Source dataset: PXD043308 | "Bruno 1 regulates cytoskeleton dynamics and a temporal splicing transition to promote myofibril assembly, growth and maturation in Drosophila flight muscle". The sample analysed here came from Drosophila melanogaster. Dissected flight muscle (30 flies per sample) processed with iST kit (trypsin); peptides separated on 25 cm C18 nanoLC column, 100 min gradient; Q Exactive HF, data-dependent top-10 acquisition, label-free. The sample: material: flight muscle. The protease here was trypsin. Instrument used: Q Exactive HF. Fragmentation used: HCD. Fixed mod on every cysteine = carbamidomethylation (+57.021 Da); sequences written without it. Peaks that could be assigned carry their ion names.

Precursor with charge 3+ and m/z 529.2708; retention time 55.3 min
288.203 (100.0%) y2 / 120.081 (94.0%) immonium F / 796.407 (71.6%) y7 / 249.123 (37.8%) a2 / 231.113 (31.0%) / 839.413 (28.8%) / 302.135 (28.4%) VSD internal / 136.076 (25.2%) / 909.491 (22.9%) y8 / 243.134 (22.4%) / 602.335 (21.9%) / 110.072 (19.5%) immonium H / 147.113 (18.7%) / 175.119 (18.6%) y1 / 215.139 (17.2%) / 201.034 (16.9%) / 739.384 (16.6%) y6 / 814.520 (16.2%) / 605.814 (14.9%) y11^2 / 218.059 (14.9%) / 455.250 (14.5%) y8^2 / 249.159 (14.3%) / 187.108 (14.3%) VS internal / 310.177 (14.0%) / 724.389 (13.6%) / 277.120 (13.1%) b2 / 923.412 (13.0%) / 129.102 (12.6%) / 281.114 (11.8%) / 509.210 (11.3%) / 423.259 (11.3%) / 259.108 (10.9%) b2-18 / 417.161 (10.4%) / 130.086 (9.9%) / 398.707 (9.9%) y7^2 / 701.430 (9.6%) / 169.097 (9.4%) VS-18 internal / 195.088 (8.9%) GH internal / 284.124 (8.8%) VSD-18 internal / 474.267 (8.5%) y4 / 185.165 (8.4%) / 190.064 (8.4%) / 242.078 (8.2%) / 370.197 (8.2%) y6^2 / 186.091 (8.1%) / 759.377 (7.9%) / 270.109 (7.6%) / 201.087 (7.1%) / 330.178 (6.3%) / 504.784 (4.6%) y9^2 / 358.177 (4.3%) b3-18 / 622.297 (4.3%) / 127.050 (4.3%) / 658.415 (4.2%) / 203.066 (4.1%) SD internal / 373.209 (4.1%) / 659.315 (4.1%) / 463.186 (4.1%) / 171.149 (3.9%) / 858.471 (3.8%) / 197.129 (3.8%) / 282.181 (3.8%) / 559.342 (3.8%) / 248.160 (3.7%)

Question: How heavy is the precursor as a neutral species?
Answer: With 1.00728 as the proton mass, (m/z − 1.00728) × 3 = 1584.791 Da.

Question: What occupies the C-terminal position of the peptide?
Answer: R, that is, arginine.

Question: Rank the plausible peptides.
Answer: EFVSDVIGHQADLR
Probability: 99%

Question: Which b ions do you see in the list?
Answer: b2.

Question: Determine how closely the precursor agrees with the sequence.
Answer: Against the calculated m/z of 529.2705, the error is +0.6 ppm.

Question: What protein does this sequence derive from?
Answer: Short stop, isoform H (shot, A1Z9J3), residues 5101 to 5114.

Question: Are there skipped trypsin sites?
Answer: It has none.